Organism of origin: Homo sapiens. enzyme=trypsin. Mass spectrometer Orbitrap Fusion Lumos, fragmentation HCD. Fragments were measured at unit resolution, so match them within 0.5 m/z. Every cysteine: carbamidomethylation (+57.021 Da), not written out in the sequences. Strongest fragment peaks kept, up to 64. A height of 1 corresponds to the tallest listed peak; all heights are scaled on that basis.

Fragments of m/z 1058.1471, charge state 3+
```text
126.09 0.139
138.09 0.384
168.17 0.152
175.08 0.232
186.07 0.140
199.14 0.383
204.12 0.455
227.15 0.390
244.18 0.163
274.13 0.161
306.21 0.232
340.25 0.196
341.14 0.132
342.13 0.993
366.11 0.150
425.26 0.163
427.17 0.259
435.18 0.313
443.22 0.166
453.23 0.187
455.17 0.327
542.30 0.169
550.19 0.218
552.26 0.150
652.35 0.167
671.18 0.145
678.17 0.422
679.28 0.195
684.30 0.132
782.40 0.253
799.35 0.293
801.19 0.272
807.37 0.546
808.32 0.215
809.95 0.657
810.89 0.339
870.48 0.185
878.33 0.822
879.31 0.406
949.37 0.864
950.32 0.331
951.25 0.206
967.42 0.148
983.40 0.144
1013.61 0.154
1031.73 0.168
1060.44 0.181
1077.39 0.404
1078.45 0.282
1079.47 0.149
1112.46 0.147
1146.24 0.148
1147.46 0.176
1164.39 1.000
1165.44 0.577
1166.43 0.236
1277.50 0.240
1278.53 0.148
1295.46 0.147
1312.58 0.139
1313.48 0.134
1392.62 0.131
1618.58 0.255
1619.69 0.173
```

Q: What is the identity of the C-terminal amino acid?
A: R = arginine.

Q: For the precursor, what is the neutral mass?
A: By the relation M = (m/z − 1.00728) × 3, M is 3171.419 Da.

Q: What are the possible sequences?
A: LLSEPNQTENDALEPEDLSQAAEQDEMR, near certain

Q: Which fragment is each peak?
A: y1 = 175.08 | a2 = 199.14 | b2 = 227.15 | y2 = 306.21 | b4-18 = 425.26 | y3 = 435.18 | b4 = 443.22 | y4 = 550.19 | y5 = 678.17 | y5+i = 679.28 | b7 = 782.40 | y6 = 807.37 | y6+i = 808.32 | y14^2 = 809.95 | y7 = 878.33 | y7+i = 879.31 | y8 = 949.37 | y8+i = 950.32 | y9-17 = 1060.44 | y9 = 1077.39 | y9+i = 1078.45 | b20^2 = 1112.46 | y10-17 = 1147.46 | y10 = 1164.39 | y10+i = 1165.44 | y11 = 1277.50 | y11+i = 1278.53 | b12-17 = 1295.46 | b12 = 1312.58 | b12+i = 1313.48 | y12 = 1392.62 | y14 = 1618.58 | y14+i = 1619.69

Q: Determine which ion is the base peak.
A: m/z 1164.39 is labelled y10, which refers to the last 10 residues (SQAAEQDEMR), charge 1+.

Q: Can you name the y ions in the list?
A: y1, y2, y3, y4, y5, y6, y7, y8, y9, y10, y11, y12 and y14.

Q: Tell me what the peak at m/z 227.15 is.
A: m/z 227.15 is assigned as b2, that is, the first 2 residues (LL), charge 1+.